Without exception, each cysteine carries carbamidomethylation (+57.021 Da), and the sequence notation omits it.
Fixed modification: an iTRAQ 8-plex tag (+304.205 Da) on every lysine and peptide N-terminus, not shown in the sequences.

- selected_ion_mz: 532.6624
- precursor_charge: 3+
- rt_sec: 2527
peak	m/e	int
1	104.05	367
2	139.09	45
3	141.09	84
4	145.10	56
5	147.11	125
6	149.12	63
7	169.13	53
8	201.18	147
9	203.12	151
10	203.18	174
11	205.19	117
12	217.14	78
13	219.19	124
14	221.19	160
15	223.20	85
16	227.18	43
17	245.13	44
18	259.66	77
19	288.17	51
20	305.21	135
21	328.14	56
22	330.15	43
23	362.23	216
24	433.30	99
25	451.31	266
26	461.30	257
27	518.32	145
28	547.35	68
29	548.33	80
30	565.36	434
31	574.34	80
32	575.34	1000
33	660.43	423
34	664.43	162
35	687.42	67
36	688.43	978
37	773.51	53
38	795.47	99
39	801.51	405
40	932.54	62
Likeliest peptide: GVGGIIMVNK
Confidence: 0.99
Monoisotopic mass: 1594.9690 Da
Explained intensity: 73%
Measured neutral mass: 1594.965 Da
Residues the ladder does not order: none
Fragment matches:
b4: 575.34
b5: 688.43
y2: 565.36
a5: 660.43
b6: 801.51
imm(M): 104.05
y1: 451.31
b2: 461.30
b1: 362.23
y3: 664.43
b3: 518.32
tag ion: 305.21
y4: 795.47
a2: 433.30
y2-NH3: 548.33
y2-H2O: 547.35
b7: 932.54
a6: 773.51

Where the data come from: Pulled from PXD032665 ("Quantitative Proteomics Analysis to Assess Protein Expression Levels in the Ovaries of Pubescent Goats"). The sample was prepared from Capra hircus. Proteins were cut into peptides with trypsin. The instrument in this experiment was Q Exactive HF.